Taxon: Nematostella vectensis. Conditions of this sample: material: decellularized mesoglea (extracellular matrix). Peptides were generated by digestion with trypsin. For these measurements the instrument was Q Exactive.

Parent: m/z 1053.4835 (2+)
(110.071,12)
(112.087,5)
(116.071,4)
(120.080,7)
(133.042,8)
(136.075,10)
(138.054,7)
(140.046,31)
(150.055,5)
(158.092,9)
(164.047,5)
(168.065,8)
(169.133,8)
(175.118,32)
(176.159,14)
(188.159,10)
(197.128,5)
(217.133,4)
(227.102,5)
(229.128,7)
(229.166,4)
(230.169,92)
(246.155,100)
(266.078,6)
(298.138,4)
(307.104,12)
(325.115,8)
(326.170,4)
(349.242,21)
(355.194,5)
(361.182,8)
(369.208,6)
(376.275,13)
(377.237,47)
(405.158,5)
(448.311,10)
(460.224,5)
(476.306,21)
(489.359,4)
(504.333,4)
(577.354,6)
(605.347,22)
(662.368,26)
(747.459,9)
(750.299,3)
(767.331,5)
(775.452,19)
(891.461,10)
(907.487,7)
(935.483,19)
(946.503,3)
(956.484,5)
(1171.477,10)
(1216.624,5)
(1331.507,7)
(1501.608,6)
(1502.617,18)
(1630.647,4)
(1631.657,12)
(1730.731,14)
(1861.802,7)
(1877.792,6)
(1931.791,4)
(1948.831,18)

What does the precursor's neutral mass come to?
The value is 2104.952 Da, the product of (m/z − 1.00728) and 2.

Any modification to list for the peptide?
Yes. The peptide carries the following: a TMT 6/10/11-plex tag on the N-terminus, carbamidomethylation on C6 and carbamidomethylation on C9.

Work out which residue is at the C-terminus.
Arginine, symbol R.

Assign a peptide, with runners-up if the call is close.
{"(+229.16)-FVEGIC(+57.02)PFC(+57.02)NYEDAR": "confident"}

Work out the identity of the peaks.
mz,ion
246.155,y2
230.169,cleaved tag
377.237,b1
175.118,y1
662.368,b4
605.347,b3
349.242,a1
476.306,b2
935.483,b6
775.452,b5
136.075,imm. Y
1171.477,y9
448.311,a2
158.092,y1-NH3
747.459,a5
133.042,imm. C(cam)
361.182,y3
907.487,a6
229.128,y2-NH3
1331.507,y10
120.080,imm. F
577.354,a3
1501.608,y12
767.331,y6
112.087,imm. R-NH3
405.158,int C(+57.02)PF
1630.647,y13
750.299,y6-NH3

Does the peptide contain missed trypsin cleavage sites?
No, none.